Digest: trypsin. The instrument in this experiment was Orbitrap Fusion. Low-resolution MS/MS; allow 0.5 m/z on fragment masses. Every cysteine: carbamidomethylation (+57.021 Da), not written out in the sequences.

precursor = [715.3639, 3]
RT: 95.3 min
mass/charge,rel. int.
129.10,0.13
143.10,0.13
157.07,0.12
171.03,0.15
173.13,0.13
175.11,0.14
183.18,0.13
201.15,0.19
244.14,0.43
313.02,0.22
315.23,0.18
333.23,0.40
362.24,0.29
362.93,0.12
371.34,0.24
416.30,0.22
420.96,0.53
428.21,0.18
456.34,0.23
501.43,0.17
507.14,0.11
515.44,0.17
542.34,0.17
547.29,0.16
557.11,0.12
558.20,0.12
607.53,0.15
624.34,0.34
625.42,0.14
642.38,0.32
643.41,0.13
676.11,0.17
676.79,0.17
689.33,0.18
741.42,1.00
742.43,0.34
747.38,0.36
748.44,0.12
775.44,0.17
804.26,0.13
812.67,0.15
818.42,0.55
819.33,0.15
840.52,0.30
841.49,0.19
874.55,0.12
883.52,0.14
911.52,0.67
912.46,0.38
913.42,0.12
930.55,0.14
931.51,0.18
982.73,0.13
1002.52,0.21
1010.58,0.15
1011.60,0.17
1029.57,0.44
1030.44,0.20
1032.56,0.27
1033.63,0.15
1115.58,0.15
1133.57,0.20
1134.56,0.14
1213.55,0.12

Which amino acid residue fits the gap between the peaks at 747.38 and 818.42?
The step is 71.04; alanine (A) has residue mass 71.04 and matches it.

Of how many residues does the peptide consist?
It contains 21 residues.

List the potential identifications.
  EAFGHFPSGVIAIAAEVDGTR [0.99]

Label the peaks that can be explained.
173.13	a2
175.11	y1
201.15	b2
315.23	y3-H2O
333.23	y3
515.44	b10 2+
542.34	b5
547.29	y5
558.20	y11 2+
607.53	b12 2+
689.33	b6
747.38	y7
748.44	y7 13C
818.42	y8
819.33	y8 13C
930.55	b9
931.51	y9
1002.52	y10
1029.57	b10
1030.44	b10 13C
1115.58	y11
1213.55	b12

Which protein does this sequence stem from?
NADH-fmn oxidoreductase (MSMEG_0415, A0QPJ0), residues 13 to 33.